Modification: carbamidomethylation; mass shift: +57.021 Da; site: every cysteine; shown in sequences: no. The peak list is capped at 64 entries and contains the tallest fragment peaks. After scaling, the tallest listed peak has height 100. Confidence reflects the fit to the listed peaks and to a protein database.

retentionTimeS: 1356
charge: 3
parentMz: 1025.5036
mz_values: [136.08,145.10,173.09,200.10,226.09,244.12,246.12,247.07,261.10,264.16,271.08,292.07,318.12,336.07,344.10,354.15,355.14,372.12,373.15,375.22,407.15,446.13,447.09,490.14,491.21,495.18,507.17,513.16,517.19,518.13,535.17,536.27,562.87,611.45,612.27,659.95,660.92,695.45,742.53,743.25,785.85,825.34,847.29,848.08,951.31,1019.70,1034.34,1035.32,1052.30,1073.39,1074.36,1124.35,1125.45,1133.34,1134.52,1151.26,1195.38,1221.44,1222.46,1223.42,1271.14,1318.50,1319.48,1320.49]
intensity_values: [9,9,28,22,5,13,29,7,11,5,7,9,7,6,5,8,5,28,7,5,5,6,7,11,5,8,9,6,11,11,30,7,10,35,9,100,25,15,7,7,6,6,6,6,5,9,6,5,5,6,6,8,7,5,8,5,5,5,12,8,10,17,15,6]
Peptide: TAAQYPGTGTVFYQTVAPPPTTQHQADAR (prob. 0.90)
PTMs: none | Formula: C136H204N38O44 | Monoisotopic mass: 3073.4894 Da | Error: -0.1 ppm | Backbone bonds with an ion: 12 of 28 | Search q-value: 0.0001 | From protein: LD41464p (Dmel\CG17002, Q7JQT8) | Location: 196-224 | Taxon: Drosophila melanogaster | Measured neutral mass: 3073.489 Da | Order not shown by the fragments: T1-A2, G7-G9, T10-V16, P20-T22, Q23-D27, A28-R29
Peak identities: Y immonium at 136.08, a2 at 145.10, b2 at 173.09, b3-H2O at 226.09, b3 at 244.12, y2 at 246.12, b4-H2O at 354.15, b4 at 372.12, b4 M+1 at 373.15, a5 at 507.17, b5-H2O at 517.19, b5-NH3 at 518.13, b5 at 535.17, b5 M+1 at 536.27, y10^2 at 562.87, y11^2 at 611.45, y12^2 at 659.95, y13^2 at 695.45, y7 at 825.34, b9 at 847.29, parent-H2O^3 at 1019.70, y10 at 1124.35, y11 at 1221.44, y23^2 at 1222.46, y12 at 1318.50, y12 M+1 at 1319.48

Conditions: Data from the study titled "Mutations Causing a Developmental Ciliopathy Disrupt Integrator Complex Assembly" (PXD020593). Species listed for the study: Drosophila melanogaster and Homo sapiens. Recorded for this sample: strain: S2. The enzyme used for digestion was trypsin. Spectra from Orbitrap Fusion. Fragments were measured at unit resolution, so match them within 0.5 m/z.